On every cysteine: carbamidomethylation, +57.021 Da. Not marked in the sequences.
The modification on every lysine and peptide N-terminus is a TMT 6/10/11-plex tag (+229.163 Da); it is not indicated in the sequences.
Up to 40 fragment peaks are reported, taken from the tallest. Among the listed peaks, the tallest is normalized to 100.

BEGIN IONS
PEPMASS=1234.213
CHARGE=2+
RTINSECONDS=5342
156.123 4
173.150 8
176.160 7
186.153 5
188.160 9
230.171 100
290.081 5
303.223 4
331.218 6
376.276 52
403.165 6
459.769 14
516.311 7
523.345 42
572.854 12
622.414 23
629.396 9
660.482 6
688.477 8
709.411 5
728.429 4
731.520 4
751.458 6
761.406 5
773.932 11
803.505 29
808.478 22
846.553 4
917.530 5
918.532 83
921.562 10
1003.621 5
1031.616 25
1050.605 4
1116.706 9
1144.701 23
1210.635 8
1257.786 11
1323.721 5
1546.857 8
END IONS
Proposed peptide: TKDDIIICEIGEVFK, probability 99%
PTMs: only the fixed ones | Molecular formula: C103[13C]12H190N21[15N]3O32S | Intensity explained: 86% | Cleavages seen: 14 of 14 | Protein match: Sorting and assembly machinery component 50 homolog (Samm50, Q8BGH2) | Residues: 58-72 | Neutral mass: 2466.411 Da
Ion assignments: 230.171 -> whole tag, 290.081 -> int. CE, 303.223 -> a1, 331.218 -> b1, 376.276 -> y1, 403.165 -> int. ICE, 523.345 -> y2, 622.414 -> y3, 629.396 -> b7²⁺, 660.482 -> a2, 688.477 -> b2, 709.411 -> b8²⁺, 751.458 -> y4, 773.932 -> b9²⁺, 803.505 -> b3, 808.478 -> y5, 918.532 -> b4, 921.562 -> y6, 1003.621 -> a5, 1031.616 -> b5, 1050.605 -> y7, 1116.706 -> a6, 1144.701 -> b6, 1210.635 -> y8, 1257.786 -> b7, 1323.721 -> y9, 1546.857 -> b9

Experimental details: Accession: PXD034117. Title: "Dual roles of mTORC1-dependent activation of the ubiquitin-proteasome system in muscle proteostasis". The sample was prepared from Mus musculus. Enzyme: trypsin. Mass spectrometer: Q Exactive HF.